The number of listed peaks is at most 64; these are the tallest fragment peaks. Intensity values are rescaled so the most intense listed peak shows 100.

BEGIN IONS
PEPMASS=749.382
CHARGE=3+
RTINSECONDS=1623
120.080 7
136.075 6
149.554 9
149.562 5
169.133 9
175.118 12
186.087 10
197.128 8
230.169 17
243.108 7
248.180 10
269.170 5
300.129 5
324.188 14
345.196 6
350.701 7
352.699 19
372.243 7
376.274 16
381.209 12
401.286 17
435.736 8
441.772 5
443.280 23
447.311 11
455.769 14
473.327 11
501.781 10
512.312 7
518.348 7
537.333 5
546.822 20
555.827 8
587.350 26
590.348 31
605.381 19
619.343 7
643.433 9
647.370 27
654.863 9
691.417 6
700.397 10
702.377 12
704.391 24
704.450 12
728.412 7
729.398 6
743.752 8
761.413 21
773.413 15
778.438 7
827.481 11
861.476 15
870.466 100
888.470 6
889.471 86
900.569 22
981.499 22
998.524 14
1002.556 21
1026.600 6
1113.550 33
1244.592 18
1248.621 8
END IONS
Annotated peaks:
m/z 175.12: y1 +R
m/z 401.29: y3 +LI
m/z 587.35: y5 +AD
m/z 702.38: y6 +D
m/z 773.41: y7 +A
m/z 870.47: y8 +P
m/z 435.74: y8++
m/z 998.52: y9 +Q
m/z 1113.55: y10 +D
m/z 1244.59: y11 +M
m/z 372.24: b2 +[TMT6plex]-AA
m/z 443.28: b3 +A
m/z 590.35: b4 +F
m/z 647.37: b5 +G
m/z 704.39: b6 +G
m/z 761.41: b7 +G
m/z 889.47: b8 +Q
m/z 1002.56: b9 +L
m/z 1248.62: b11 +MD
m/z 981.50: y9-NH3
m/z 861.48: a8
m/z 186.09: int. GQ
m/z 243.11: int. GGQ
m/z 300.13: int. GGGQ
m/z 120.08: immonium F
m/z 230.17: cleaved tag
Putative peptide: [TMT6plex]-AAAFGGGQLMDQPADADLIR
Confidence: 0.99
Modifications: a TMT 6/10/11-plex tag on the N-terminus; Cleavages seen: 16 of 19; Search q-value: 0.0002; Protein's organism: Chaetomium thermophilum; Neutral mass: 2245.124 Da; Stretches of unproven order: A1-A2, A16-D17

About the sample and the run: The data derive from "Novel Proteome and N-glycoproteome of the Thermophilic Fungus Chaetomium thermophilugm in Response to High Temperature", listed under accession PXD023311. The sample comes from Thermochaetoides thermophila. Conditions of this sample: strain: CGMCC 3.17990; material: mycelium; medium: CCM medium; time: 3 days growth; temperature: 30, 50 and 55 °C mixed in one TMT set; fraction: 14. The enzyme used for digestion was trypsin. For these measurements the instrument was Q Exactive Plus and fragmentation was done by HCD.